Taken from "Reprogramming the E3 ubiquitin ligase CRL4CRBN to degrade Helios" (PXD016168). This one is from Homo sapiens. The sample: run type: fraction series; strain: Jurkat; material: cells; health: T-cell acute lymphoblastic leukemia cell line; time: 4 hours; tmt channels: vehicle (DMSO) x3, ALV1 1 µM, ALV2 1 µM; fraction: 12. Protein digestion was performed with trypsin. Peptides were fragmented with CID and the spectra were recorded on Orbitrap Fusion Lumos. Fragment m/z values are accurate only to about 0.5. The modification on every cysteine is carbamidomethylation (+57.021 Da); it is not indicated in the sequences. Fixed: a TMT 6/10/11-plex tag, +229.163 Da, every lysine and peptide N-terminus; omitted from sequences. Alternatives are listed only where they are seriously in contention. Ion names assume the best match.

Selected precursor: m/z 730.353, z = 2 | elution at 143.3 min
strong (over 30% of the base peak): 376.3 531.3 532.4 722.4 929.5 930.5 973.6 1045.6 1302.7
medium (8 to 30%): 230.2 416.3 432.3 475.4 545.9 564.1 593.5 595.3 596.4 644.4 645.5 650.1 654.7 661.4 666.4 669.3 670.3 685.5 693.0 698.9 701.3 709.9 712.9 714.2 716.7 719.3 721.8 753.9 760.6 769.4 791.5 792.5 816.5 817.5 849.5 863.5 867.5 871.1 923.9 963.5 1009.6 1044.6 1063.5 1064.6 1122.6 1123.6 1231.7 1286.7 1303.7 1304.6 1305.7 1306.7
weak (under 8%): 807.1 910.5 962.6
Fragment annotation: 669.3 y5, 816.5 y6, 929.5 y7, 1044.6 y8, 416.3 b1, 531.3 b2, 644.4 b3, 791.5 b4, 962.6 b6, 1122.6 b7, 595.3 y4-NH3
Top candidate: WDLFGNCYR
Reliability: 99%
Mods: only the fixed ones
Elemental formula: C64[13C]4H95N16[15N]O17S
Calculated monoisotopic mass: 1458.6917 Da
Explained intensity: 21%
Bonds covered: 6 of 8
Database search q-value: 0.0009
Species: Homo sapiens
Order taken from the database: G5-N6, Y8-R9